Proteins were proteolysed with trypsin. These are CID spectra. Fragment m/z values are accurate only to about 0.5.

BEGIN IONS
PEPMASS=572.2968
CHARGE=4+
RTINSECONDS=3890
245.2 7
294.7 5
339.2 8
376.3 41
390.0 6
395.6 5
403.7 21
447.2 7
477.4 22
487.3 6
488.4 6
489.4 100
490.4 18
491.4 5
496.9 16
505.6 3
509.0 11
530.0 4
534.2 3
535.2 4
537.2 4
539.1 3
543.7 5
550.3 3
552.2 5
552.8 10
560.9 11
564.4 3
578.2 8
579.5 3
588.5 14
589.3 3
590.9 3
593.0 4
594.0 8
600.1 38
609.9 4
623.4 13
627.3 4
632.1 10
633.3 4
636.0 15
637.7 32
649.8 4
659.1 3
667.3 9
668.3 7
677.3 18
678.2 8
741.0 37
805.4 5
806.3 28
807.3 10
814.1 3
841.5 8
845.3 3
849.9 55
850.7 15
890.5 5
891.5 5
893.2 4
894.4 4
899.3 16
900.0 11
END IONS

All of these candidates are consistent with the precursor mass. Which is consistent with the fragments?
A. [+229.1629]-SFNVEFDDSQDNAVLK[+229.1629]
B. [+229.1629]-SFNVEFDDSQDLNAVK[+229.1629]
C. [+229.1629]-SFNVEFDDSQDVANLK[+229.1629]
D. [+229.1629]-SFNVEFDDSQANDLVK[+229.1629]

Answer: A

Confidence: firm, 99%
Assignments: 376.3 (y1), 477.4 (b6++), 489.4 (y2), 490.4 (y2 13C), 509.0 (y7++), 550.3 (a3), 578.2 (b3), 588.5 (y3), 589.3 (y3 13C), 609.9 (y9++), 636.0 (b9++), 667.3 (y10++), 677.3 (b4), 678.2 (b4 13C), 741.0 (y11++), 806.3 (b5), 807.3 (b5 13C), 849.9 (b13++), 899.3 (b14++)